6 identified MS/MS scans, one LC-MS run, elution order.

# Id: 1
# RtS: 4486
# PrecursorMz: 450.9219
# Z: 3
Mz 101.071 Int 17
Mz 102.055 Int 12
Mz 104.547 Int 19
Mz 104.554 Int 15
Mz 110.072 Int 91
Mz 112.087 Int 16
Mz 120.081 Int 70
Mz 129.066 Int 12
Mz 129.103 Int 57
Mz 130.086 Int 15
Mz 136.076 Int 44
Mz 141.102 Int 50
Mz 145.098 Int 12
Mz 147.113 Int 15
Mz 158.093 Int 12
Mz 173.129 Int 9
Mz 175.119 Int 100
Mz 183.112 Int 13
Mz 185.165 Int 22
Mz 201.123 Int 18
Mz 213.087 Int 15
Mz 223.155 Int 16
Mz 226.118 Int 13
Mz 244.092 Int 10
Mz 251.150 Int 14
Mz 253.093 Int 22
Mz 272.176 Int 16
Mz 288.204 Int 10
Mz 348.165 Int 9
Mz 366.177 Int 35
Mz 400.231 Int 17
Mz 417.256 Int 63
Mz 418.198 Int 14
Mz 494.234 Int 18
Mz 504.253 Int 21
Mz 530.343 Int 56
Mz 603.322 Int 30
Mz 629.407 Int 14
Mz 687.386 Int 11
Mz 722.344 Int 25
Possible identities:
- LDHLGADVINKR | very likely
Chemical formula: C58H99N19O18
Matched intensity: 52%
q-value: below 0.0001
Species: Bordetella bronchiseptica
Peaks accounted for: 175.12 [y1+] | 110.07 [H immonium] | 417.26 [y3+] | 530.34 [y4+] | 366.18 [b3+] | 722.34 [b7+] | 253.09 [int DH] | 201.12 [a2+] | 101.07 [int GA-CO] | 400.23 [y3-NH3+] | 112.09 [R-NH3 immonium] | 223.16 [int HL-CO] | 251.15 [int HL] | 629.41 [y5+] | 129.07 [int GA] | 158.09 [y1-NH3+] | 244.09 [int GAD] | 348.17 [b3-H2O+]

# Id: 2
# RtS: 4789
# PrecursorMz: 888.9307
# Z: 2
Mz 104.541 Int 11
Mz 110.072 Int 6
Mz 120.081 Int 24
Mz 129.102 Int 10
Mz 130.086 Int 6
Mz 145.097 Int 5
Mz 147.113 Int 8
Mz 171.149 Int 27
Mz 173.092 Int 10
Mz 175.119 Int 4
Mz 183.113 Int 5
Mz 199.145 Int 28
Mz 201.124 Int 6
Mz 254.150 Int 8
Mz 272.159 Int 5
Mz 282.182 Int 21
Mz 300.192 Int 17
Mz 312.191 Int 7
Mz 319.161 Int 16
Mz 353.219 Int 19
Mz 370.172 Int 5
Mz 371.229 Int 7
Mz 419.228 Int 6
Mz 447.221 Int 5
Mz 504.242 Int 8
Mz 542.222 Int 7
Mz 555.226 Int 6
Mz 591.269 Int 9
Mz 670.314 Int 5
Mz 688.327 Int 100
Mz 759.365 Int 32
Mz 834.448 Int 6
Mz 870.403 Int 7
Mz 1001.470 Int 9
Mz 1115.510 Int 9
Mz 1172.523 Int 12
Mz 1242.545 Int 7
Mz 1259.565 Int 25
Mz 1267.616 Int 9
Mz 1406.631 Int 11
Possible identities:
- VVTAFSGNNQAPSGQGDK | near certain
Chemical formula: C74H117N23O28
Matched intensity: 91%
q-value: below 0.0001
Species: Bordetella bronchiseptica
Peaks accounted for: 688.33 [y7+] | 759.37 [y8+] | 199.15 [b2+] | 171.15 [a2+] | 1259.57 [y13+] | 120.08 [F immonium] | 282.18 [b3-H2O+] | 353.22 [b4-H2O+] | 300.19 [b3+] | 319.16 [y3+] | 1172.52 [y12+] | 1406.63 [y14+] | 173.09 [int TA] | 129.10 [y1-H2O+] | 1001.47 [y10+] | 1115.51 [y11+] | 591.27 [y6+] | 147.11 [y1+] | 254.15 [int VTA-H2O] | 504.24 [y5+] | 542.22 [int PSGQGD] | 870.40 [y9-NH3+] | 371.23 [b4+] | 1242.55 [y13-NH3+] | 130.09 [y1-NH3+] | 419.23 [int VTAF] | 201.12 [int VT] | 183.11 [int VT-H2O] | 670.31 [y7-H2O+] | 370.17 [int PSGQ] | 145.10 [int TA-CO] | 272.16 [int VTA] | 447.22 [y4+]

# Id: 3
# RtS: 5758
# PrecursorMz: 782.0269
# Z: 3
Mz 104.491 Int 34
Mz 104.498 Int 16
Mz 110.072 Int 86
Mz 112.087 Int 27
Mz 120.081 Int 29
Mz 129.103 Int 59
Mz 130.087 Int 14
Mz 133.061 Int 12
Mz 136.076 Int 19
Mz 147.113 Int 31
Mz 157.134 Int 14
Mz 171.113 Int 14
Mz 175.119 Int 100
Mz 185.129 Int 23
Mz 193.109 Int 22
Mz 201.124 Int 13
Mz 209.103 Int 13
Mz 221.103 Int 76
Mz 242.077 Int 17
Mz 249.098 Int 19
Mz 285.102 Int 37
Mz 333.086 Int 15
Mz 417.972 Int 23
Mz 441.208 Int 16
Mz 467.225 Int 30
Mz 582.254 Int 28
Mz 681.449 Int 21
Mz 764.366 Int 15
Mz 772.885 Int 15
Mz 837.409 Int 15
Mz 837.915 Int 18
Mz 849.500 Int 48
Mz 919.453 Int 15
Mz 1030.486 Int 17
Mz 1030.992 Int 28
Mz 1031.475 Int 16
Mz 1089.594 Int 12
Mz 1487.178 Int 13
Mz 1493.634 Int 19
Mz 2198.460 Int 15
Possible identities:
- M[Oxidation]HGDVDHASEAVLIRDDYER | very likely
Chemical formula: C97H150N30O36S
Matched intensity: 46%
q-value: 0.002
Species: Bordetella bronchiseptica
Peaks accounted for: 175.12 [y1+] | 110.07 [H immonium] | 221.10 [b2-CH4SO+] | 285.10 [b2+] | 467.23 [y3+] | 1030.99 [y18++ iso1] | 582.25 [y4+] | 112.09 [R-NH3 immonium] | 136.08 [Y immonium] | 837.92 [y14++ iso1] | 1030.49 [y18++] | 837.41 [y14++]

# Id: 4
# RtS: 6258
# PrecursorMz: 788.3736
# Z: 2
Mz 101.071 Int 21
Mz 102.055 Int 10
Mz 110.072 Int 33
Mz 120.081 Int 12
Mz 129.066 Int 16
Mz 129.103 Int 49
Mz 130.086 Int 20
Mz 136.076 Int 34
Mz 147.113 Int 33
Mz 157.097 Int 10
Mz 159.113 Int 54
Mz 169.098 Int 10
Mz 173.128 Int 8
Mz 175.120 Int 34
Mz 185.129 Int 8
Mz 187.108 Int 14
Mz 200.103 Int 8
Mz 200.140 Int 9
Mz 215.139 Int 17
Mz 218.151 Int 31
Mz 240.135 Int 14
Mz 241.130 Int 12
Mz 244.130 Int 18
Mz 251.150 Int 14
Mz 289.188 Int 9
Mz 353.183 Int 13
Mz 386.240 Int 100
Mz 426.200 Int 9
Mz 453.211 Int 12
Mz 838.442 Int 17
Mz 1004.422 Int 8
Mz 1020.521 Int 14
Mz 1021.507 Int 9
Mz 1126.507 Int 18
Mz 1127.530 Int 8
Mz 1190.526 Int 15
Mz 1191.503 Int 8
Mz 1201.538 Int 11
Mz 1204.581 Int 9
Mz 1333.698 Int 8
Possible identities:
- SVGAEFM[Oxidation]HISDPAAK | near certain
Chemical formula: C68H106N18O23S
Matched intensity: 70%
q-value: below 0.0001
Species: Bordetella bronchiseptica
Peaks accounted for: 386.24 [y4+] | 159.11 [a2+] | 129.10 [y1-H2O+] | 147.11 [y1+] | 110.07 [H immonium] | 218.15 [y2+] | 101.07 [int GA-CO] | 130.09 [y1-NH3+] | 244.13 [b3+] | 838.44 [y8+] | 129.07 [int GA] | 1190.53 [b11+] | 251.15 [int HI] | 187.11 [b2+] | 240.14 [int PAA] | 120.08 [F immonium] | 453.21 [int HISD] | 102.06 [E immonium] | 169.10 [b2-H2O+] | 157.10 [int VG] | 200.14 [y2-H2O+] | 289.19 [y3+] | 426.20 [b5-H2O+]

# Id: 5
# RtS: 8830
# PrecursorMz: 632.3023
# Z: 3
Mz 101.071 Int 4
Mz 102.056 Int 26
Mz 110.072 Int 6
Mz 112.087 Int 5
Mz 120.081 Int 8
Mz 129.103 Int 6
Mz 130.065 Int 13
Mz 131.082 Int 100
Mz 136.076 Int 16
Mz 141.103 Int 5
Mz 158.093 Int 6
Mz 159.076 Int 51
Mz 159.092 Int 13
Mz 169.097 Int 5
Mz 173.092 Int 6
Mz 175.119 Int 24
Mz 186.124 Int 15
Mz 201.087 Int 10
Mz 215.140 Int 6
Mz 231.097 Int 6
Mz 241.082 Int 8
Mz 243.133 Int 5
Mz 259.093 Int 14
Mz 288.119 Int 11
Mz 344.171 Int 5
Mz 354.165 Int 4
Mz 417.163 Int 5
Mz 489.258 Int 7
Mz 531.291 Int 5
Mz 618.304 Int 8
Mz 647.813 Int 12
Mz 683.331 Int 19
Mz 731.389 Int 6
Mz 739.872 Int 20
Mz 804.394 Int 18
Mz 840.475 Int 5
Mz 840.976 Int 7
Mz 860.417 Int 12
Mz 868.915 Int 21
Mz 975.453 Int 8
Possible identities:
- SAEELAYRDEIEQWR | near certain
Chemical formula: C82H123N23O29
Matched intensity: 83%
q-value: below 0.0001
Species: Bordetella bronchiseptica
Peaks accounted for: 131.08 [a2+] | 159.08 [b2+] | 102.06 [E immonium] | 175.12 [y1+] | 868.92 [y13++] | 739.87 [y11++] | 683.33 [y10++] | 804.39 [y12++] | 136.08 [Y immonium] | 259.09 [int EE] | 159.09 [W immonium] | 647.81 [y9++] | 288.12 [b3+] | 201.09 [int AE] | 975.45 [y7+] | 618.30 [y4+] | 241.08 [int EE-H2O] | 489.26 [y3+] | 158.09 [y1-NH3+] | 173.09 [int AE-CO] | 731.39 [y5+] | 231.10 [int EE-CO] | 215.14 [int EL-CO] | 112.09 [R-NH3 immonium] | 243.13 [int EL] | 344.17 [y2-NH3+] | 417.16 [b4+] | 101.07 [Q immonium]

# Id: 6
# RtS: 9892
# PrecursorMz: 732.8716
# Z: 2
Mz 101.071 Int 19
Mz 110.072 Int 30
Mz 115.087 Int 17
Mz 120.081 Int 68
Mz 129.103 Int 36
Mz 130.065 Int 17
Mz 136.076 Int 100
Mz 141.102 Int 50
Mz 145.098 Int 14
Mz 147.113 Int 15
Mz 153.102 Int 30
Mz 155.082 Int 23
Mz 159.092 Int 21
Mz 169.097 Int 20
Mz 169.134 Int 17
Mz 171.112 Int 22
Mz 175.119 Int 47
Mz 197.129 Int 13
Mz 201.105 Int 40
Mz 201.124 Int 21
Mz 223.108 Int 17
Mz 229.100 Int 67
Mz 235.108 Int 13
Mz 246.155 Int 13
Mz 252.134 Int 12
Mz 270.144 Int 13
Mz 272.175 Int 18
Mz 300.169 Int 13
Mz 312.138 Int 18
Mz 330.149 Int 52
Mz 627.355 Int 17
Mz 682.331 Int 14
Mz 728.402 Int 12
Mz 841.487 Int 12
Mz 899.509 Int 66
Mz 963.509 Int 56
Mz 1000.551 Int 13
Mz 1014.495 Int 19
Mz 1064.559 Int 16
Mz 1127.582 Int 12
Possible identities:
- ATPMTPALFAAM[Oxidation]AR | very likely
Chemical formula: C64H105N17O18S2
Matched intensity: 39%
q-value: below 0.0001
Species: Bordetella bronchiseptica
Peaks accounted for: 120.08 [F immonium] | 899.51 [y9-CH4SO+] | 963.51 [y9+] | 330.15 [int TPM] | 175.12 [y1+] | 155.08 [b2-H2O+] | 312.14 [int TPM-H2O] | 1064.56 [y10+] | 682.33 [y6+] | 145.10 [a2+] | 1000.55 [y10-CH4SO+] | 270.14 [b3+] | 246.16 [y2+] | 252.13 [b3-H2O+]

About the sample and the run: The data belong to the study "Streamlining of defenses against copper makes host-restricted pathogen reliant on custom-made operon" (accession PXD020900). Sample origin: Bordetella bronchiseptica. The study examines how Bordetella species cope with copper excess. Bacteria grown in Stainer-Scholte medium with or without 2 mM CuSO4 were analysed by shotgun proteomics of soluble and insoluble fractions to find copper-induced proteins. Sample details: material: cells; medium: Stainer-Scholte medium. The digest was prepared with trypsin. Instrument: Q Exactive.